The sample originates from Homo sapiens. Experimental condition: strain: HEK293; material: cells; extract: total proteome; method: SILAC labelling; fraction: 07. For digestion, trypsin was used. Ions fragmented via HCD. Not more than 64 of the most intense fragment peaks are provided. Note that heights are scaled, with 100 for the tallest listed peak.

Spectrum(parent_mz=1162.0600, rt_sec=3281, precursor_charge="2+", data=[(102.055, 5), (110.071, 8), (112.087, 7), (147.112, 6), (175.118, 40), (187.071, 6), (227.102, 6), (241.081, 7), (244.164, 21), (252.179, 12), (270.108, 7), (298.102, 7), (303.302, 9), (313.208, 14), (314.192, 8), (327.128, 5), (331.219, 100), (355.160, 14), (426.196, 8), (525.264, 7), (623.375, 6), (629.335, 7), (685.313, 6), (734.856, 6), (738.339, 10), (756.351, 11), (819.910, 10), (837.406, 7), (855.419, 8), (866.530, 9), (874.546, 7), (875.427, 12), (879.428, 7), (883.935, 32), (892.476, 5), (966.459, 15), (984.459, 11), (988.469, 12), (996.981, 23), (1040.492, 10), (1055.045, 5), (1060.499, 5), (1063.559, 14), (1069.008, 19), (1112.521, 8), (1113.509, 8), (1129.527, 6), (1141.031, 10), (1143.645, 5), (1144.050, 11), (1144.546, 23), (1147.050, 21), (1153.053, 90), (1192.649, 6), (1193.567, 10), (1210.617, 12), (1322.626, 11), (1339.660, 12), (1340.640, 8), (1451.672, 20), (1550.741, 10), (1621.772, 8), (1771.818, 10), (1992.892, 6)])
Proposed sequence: VSGSPEQAVEENLSSYSLDRR
Conf.: 99%
Modifications: none | Elemental formula: C96H155N29O38 | Matched intensity: 72% | Bond coverage: 13 of 20 | Residues the ladder does not order: P5-E6, N12-L13, S14-D19
Ions assigned: 175.118 y1, 331.219 y2, 1210.617 y10, 1339.660 y11, 734.856 y12^2, 819.910 y14^2, 883.935 y15^2, 996.981 y17^2, 1040.492 y18^2, 1069.008 y19^2, 1112.521 y20^2, 685.313 b7, 756.351 b8, 855.419 b9, 984.459 b10, 1113.509 b11, 1340.640 b13, 1992.892 b19, 313.208 y2-H2O, 314.192 y2-NH3, 629.335 y5-NH3, 879.428 y7-NH3, 1451.672 y12-NH3, 1550.741 y13-NH3, 1621.772 y14-NH3, 875.427 y15-NH3^2, 988.469 y17-NH3^2, 1060.499 y19-NH3^2, 738.339 b8-H2O, 837.406 b9-H2O, 966.459 b10-H2O, 1322.626 b13-H2O, 1153.053 prec-H2O^2, 227.102 internal-PE, 355.160 internal-PEQ, 426.196 internal-PEQA, 525.264 internal-PEQAV, 102.055 E immonium, 112.087 R-NH3 immonium